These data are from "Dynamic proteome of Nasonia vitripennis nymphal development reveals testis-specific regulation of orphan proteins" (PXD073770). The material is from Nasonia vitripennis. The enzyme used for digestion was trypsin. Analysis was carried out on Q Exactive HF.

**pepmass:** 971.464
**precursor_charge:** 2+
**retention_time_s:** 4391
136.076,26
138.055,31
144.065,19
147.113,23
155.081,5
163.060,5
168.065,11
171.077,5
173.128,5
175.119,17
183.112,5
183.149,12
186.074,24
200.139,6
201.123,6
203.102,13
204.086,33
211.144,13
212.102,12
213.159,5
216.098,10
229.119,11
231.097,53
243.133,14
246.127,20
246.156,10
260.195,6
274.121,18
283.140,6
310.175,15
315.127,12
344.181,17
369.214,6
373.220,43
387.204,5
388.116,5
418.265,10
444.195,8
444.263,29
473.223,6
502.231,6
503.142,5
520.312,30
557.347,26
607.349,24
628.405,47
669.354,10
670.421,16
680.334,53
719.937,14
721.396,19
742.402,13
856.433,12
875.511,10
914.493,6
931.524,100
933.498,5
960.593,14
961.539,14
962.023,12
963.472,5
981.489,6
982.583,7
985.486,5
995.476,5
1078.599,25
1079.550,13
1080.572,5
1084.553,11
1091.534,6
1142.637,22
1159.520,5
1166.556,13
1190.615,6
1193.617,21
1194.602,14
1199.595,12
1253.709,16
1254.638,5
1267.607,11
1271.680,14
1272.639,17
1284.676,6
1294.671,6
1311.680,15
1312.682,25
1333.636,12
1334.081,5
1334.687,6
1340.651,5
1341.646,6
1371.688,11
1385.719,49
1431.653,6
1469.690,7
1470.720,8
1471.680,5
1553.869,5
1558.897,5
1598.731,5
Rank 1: TEIEEM[Oxidation]DFPLNSPIYK
Probability correct: 99%
PTMs: oxidation on M6; Formula: C87H132N18O30S; Backbone bonds with an ion: 11 of 15
Peak annotations: 136.076 = imm(Y), 147.113 = y1, 203.102 = a2, 231.097 = b2, 310.175 = y2, 344.181 = b3, 473.223 = b4, 520.312 = y4, 607.349 = y5, 914.493 = y8-NH3, 931.524 = y8, 1078.599 = y9, 1193.617 = y10, 1340.651 = y11, 1341.646 = y11 isotope, 1469.690 = y12, 1598.731 = y13
Probable co-eluting peptide: IDTNINEC[Carbamidomethyl]QALILAPTR, charge 2, m/z 971.51; its peaks: 175.119 = y1, 229.119 = b2, 373.220 = y3, 670.421 = y6, 1142.637 = y10, 1271.680 = y11, 1385.719 = y12